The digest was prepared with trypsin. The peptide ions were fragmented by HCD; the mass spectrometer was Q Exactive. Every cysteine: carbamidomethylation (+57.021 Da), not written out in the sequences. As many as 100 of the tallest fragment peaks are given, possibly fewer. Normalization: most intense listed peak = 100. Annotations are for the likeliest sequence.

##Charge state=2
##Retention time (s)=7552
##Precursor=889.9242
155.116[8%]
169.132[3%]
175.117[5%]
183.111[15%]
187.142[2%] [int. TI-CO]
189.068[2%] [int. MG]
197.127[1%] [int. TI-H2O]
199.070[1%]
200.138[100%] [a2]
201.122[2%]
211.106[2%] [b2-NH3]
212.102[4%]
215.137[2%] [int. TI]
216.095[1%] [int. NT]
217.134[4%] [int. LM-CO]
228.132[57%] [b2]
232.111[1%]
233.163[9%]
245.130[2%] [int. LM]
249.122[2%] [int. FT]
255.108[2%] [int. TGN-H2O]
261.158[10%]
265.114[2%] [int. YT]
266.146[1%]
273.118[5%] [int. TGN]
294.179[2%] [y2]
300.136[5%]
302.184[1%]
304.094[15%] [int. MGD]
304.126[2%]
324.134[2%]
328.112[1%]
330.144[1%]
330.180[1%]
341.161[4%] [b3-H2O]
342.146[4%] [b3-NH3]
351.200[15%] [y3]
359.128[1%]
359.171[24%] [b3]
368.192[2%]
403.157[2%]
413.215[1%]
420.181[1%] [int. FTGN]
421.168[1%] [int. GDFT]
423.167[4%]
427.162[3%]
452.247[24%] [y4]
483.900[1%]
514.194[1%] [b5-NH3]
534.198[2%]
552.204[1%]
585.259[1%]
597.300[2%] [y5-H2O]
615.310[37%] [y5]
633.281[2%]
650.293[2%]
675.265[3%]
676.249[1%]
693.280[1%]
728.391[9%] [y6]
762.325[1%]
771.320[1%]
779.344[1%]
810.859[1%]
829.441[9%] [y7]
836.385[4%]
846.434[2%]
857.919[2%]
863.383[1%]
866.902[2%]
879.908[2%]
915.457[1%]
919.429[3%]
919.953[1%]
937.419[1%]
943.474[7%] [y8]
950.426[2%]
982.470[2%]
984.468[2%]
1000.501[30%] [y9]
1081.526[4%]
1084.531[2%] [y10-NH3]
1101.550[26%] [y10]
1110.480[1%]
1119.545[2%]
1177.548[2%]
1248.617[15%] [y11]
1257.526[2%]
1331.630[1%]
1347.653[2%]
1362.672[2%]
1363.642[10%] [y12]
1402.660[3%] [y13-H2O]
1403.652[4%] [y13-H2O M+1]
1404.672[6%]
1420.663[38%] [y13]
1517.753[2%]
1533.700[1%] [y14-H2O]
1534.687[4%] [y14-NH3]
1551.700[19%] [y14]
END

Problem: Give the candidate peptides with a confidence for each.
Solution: NLMGDFTGNTIYTGFK
Probability correct: 0.99

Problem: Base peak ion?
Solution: The signal at m/z 200.138 is annotated a2: the first 2 residues (NL), charge 1+, minus CO.

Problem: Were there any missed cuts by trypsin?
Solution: Zero missed sites.